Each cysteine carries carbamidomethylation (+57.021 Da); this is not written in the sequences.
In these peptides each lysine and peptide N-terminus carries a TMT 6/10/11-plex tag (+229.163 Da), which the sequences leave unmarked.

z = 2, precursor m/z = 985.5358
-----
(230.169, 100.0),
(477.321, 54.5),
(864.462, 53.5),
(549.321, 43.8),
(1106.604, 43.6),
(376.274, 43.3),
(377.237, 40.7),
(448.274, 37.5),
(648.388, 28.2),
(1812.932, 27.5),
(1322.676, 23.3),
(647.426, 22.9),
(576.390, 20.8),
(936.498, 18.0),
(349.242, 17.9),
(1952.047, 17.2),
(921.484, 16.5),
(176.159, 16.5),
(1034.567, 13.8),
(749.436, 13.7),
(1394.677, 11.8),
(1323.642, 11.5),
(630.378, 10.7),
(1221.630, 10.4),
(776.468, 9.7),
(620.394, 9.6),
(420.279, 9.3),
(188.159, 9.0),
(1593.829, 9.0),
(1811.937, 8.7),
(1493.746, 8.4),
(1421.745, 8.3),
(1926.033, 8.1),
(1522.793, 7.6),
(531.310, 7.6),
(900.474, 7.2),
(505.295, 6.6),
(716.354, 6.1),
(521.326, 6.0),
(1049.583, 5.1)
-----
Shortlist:
* FATVTDGLCEAVTK | 0.99
Mass error: -1.3 ppm; Protein's organism: Nematostella vectensis; Neutral mass: 1969.057 Da; Peptide ends: one end was not made by the enzyme; Order not fixed by the main ion series: none
Assignments:
| m/z | ion |
|---|---|
| 376.27 | y1 |
| 477.32 | y2 |
| 576.39 | y3 |
| 647.43 | y4 |
| 776.47 | y5 |
| 936.50 | y6 |
| 1049.58 | y7 |
| 1106.60 | y8 |
| 1221.63 | y9 |
| 1322.68 | y10 |
| 1421.75 | y11 |
| 1522.79 | y12 |
| 1593.83 | y13 |
| 377.24 | b1 |
| 448.27 | b2 |
| 549.32 | b3 |
| 648.39 | b4 |
| 749.44 | b5 |
| 864.46 | b6 |
| 921.48 | b7 |
| 1034.57 | b8 |
| 1323.64 | b10 |
| 1394.68 | b11 |
| 1493.75 | b12 |
| 531.31 | b3-H2O |
| 630.38 | b4-H2O |
| 349.24 | a1 |
| 420.28 | a2 |
| 521.33 | a3 |
| 620.39 | a4 |
| 230.17 | tag ion |

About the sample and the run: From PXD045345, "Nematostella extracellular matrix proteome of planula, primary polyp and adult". Biological source: Nematostella vectensis. Sample details: material: decellularized mesoglea (extracellular matrix). The peptides result from digestion with trypsin. Run on Q Exactive.